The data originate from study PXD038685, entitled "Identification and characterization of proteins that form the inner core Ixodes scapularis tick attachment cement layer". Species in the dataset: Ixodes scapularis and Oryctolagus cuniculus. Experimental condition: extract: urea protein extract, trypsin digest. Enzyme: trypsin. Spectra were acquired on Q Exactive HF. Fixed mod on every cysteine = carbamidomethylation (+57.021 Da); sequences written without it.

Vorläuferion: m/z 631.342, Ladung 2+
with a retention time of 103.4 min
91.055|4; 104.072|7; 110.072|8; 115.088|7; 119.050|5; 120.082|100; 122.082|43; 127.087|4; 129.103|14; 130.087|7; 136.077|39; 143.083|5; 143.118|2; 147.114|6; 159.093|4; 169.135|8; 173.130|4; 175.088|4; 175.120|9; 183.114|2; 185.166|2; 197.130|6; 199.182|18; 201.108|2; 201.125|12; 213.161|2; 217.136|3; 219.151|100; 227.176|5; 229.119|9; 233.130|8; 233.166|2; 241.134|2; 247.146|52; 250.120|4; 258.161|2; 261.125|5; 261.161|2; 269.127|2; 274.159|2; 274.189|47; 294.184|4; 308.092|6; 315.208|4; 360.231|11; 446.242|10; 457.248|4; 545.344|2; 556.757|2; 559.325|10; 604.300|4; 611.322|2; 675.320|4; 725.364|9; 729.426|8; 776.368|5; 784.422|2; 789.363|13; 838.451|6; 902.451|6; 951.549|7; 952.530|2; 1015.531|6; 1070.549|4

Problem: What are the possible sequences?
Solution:
#1 FVLLNAM[Oxidation]YFK	almost certain

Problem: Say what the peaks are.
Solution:
- Imm-F, 120.082
- y1-H2O, 129.103
- y1-NH3, 130.087
- Imm-Y, 136.077
- y1, 147.114
- int. VL-CO, 185.166
- int. LL-CO, 199.182
- int. VL, 213.161
- a2, 219.151
- int. LL, 227.176
- b2, 247.146
- y2, 294.184
- b3, 360.231
- y3, 457.248
- y5-CH4SO, 611.322
- y5, 675.320
- y6-CH4SO, 725.364
- y6, 789.363
- y7-CH4SO, 838.451
- y7, 902.451
- y8, 1015.531